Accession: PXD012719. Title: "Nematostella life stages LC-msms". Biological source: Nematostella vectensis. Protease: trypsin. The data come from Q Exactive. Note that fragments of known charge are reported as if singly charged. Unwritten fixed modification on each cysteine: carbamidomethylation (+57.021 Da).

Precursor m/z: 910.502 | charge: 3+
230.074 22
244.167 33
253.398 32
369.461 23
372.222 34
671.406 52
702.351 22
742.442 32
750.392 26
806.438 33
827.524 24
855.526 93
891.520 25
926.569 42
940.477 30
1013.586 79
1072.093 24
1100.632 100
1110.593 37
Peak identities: 244.167: y2 +PK; 372.222: y4 +GA; 671.406: y7 +SIV; 742.442: y8 +A; 855.526: y9 +I; 926.569: y10 +A; 1013.586: y11 +S; 1100.632: y12 +S; 940.477: b10; 1110.593: b12 +GI; 750.392: b8-H2O
Rank 1: ASGWGPIVTAGIFASTLSSAIASIVGAPK
Reliability: 90%
Modified residues: none
Matched intensity: 73%
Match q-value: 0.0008
Protein match: Solute carrier family 12 member 2 (NEMVEDRAFT_v1g238013, A7RG55)
Position in protein: 379-407
Residues whose order the peaks leave open: A1-A10, G11-I12, F13-L17, S23-V25, G26-A27, P28-K29